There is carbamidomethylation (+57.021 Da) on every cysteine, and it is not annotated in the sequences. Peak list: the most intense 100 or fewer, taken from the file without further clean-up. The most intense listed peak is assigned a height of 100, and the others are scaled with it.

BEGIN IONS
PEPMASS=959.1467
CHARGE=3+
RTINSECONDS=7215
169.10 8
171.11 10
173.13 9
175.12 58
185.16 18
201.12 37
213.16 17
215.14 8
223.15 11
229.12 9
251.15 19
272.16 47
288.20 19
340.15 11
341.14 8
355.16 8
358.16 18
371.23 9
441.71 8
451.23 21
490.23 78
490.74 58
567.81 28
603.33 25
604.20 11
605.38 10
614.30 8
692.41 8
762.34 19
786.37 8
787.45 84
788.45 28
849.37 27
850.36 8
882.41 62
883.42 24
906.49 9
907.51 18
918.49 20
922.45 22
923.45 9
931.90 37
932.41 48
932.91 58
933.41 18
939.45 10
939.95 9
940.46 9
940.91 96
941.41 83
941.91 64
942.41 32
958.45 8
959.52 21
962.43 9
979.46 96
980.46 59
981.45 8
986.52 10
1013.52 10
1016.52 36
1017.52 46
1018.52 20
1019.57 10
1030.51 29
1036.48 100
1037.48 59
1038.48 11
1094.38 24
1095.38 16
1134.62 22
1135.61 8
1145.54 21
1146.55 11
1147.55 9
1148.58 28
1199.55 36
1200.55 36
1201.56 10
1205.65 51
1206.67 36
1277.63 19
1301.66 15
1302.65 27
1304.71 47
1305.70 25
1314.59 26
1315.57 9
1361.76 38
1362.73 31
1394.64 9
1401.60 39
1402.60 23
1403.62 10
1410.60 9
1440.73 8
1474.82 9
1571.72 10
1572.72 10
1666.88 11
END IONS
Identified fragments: 171.11 (int(AV)), 173.13 (int(LS-CO)), 175.12 (y1), 185.16 (a2), 201.12 (int(LS)), 213.16 (b2), 223.15 (int(LH-CO)), 229.12 (int(DI)), 251.15 (int(LH)), 441.71 (y7(2+)), 451.23 (y3), 490.23 (y8(2+)), 490.74 (y8(2+)+i), 567.81 (b11(2+)), 603.33 (b12(2+)), 605.38 (b6), 614.30 (y4), 692.41 (b7), 786.37 (y14(2+)), 882.41 (y7), 883.42 (y7+i), 906.49 (b9), 962.43 (y8-NH3), 979.46 (y8), 980.46 (y8+i), 1036.48 (y9), 1037.48 (y9+i), 1038.48 (y9+2i), 1134.62 (b11), 1199.55 (y10), 1200.55 (y10+i), 1201.56 (y10+2i), 1205.65 (b12), 1277.63 (b25-H2O(2+)), 1304.71 (b13), 1305.70 (b13+i), 1314.59 (y11), 1361.76 (b14), 1401.60 (y12), 1402.60 (y12+i), 1403.62 (y12+2i), 1474.82 (b15), 1571.72 (y14), 1572.72 (y14+i)
Best hit: VLAALHSVDIDAVGLSDYGPPGNYFER (prob. 0.99)
Elemental formula: C130H195N33O41; Cleavages seen: 17 of 26; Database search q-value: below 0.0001; Observed mass: 2874.418 Da

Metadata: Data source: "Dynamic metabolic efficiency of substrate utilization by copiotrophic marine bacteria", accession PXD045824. The study's record names Alteromonas macleodii and Ruegeria pomeroyi DSS-3. The proteins were cleaved with trypsin. What were the spectra measured on? Orbitrap Fusion.